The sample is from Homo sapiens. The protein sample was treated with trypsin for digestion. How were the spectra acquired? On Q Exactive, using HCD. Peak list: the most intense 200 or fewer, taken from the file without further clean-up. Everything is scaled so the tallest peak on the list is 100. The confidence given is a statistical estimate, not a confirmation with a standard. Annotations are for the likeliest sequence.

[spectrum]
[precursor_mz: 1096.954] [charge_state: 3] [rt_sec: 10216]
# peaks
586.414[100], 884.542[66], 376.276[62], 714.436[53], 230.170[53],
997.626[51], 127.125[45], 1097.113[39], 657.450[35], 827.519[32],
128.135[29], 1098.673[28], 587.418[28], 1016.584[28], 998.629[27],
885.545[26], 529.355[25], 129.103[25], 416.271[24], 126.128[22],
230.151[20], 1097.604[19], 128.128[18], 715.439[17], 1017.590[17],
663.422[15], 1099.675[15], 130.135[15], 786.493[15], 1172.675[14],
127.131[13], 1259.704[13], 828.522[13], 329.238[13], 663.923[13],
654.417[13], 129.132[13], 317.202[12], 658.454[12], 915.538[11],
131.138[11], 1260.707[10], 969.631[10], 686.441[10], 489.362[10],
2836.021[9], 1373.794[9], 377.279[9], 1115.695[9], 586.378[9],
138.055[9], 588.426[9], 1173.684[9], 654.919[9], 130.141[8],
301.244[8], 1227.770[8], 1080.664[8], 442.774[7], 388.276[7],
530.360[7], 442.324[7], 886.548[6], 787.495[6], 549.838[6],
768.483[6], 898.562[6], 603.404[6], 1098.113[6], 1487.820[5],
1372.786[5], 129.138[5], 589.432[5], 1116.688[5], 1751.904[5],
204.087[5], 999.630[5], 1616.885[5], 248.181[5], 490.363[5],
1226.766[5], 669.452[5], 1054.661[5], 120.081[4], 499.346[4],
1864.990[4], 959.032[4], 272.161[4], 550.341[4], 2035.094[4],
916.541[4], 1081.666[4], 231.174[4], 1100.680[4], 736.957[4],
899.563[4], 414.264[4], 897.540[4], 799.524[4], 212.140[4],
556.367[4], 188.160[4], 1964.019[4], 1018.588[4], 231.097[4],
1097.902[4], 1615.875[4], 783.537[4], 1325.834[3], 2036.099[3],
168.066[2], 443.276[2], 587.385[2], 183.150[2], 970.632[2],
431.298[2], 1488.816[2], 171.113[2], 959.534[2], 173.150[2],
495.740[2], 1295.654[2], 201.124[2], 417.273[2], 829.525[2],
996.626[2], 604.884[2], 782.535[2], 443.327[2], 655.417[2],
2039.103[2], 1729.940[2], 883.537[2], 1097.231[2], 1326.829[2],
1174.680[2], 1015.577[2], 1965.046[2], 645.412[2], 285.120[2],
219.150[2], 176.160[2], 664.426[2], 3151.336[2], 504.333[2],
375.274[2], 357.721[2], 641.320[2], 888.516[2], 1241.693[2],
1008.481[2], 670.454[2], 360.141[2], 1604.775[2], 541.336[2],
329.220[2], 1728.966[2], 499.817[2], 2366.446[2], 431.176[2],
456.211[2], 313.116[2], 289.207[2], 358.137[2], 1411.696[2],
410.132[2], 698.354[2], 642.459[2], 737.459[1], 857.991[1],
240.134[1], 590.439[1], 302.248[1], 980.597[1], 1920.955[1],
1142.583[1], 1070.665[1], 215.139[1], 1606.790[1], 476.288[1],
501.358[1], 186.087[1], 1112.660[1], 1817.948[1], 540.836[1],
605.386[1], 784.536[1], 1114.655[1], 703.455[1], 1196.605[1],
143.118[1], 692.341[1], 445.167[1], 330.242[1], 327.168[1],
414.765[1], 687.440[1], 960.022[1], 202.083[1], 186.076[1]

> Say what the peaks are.
  376.28 y1
  489.36 y2
  586.41 y3
  657.45 y4
  786.49 y5
  915.54 y6
  1016.58 y7
  1172.68 y9
  1259.70 y10
  1372.79 y11
  1487.82 y12
  1615.88 y14
  1964.02 y17
  1226.77 b10
  1325.83 b11
  663.42 b11^2
  736.96 b12^2
  959.03 b17^2
  1015.58 b18^2
  768.48 y5-18
  1241.69 y10-18
  604.88 b10-18^2
  654.42 b11-18^2
  272.16 internal GIT
  358.14 internal NGAD
  360.14 internal TEE
  431.18 internal TEEA
  120.08 imm(F)
  230.17 cleaved tag
  126.13 reporter
  127.13 reporter
  127.13 reporter
  128.13 reporter
  128.14 reporter
  129.13 reporter
  129.14 reporter
  130.14 reporter
  130.14 reporter
  131.14 reporter
  231.17 cleaved tag iso1
  377.28 y1 iso1
  490.36 y2 iso1
  587.42 y3 iso1
  588.43 y3 iso2
  589.43 y3 iso3
  605.39 b10-18^2 iso1
  654.92 b11-18^2 iso1
  655.42 b11-18^2 iso2
  658.45 y4 iso1
  663.92 b11^2 iso1
  664.43 b11^2 iso2
  737.46 b12^2 iso1
  787.50 y5 iso1
  916.54 y6 iso1
  959.53 b17^2 iso1
  1017.59 y7 iso1
  1018.59 y7 iso2
  1173.68 y9 iso1
  1174.68 y9 iso2
  1260.71 y10 iso1
  1326.83 b11 iso1
  1488.82 y12 iso1
  1616.89 y14 iso1

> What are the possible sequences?
  SVLGQLGITK(+229.16)VFSNGADLSGVTEEAPLK(+229.16) (firm, 98%)

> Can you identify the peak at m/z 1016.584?
That's y7 at m/z 1016.584, in other words the last 7 residues (TEEAPLK), charge 1+.

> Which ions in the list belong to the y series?
y1, y2, y3, y4, y5, y6, y7, y9, y10, y11, y12, y14 and y17.

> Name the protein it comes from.
Alpha-1-antitrypsin (SERPINA1, P01009), residues 325 to 352.

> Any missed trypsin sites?
The sequence shows 1: after K10.